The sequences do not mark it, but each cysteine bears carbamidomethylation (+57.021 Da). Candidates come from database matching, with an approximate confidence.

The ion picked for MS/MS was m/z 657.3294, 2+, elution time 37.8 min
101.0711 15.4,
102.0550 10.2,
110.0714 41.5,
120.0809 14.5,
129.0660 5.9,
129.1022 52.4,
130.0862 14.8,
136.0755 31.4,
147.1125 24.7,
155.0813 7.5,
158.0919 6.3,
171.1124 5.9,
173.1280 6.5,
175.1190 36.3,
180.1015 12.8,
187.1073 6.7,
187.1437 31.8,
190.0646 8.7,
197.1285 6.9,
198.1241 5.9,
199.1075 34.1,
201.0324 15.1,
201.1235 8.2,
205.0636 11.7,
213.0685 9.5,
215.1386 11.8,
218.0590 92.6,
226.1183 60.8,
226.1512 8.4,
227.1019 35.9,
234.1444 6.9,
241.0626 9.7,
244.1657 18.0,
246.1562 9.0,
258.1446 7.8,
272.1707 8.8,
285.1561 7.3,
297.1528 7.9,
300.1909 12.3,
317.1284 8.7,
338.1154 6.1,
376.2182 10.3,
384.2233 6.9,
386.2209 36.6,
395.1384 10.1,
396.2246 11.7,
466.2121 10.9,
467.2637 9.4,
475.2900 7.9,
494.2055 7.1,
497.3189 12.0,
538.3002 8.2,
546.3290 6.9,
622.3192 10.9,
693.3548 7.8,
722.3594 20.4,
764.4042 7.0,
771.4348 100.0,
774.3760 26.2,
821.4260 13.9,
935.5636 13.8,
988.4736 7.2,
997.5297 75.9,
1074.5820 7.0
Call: GCVPEPGAAVAASK - firm, 99%
Mods: only the fixed ones | Chemical formula: C55H92N16O19S | Calculated mass: 1312.6445 Da | Mass error: -0.2 ppm | Bonds covered: 8 of 13 | Protein match: Androgen receptor (AR, P10275) | Species: Homo sapiens
Labelled peaks: immonium E = 102.0550, y1-H2O = 129.1022, y1-NH3 = 130.0862, y1 = 147.1125, a2 = 190.0646, b2 = 218.0590, int PGA = 226.1183, y2 = 234.1444, int PGAA = 297.1528, b3 = 317.1284, y4 = 376.2182, y9 2+ = 386.2209, int PGAAV = 396.2246, int PGAAVA = 467.2637, y5 = 475.2900, y6 = 546.3290, y9 = 771.4348, y11 = 997.5297

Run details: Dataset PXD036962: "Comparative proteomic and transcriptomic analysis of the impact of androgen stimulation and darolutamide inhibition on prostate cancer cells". The specimen is from Homo sapiens. The peptides come from proteins digested with trypsin. Measured on Q Exactive Plus (HCD).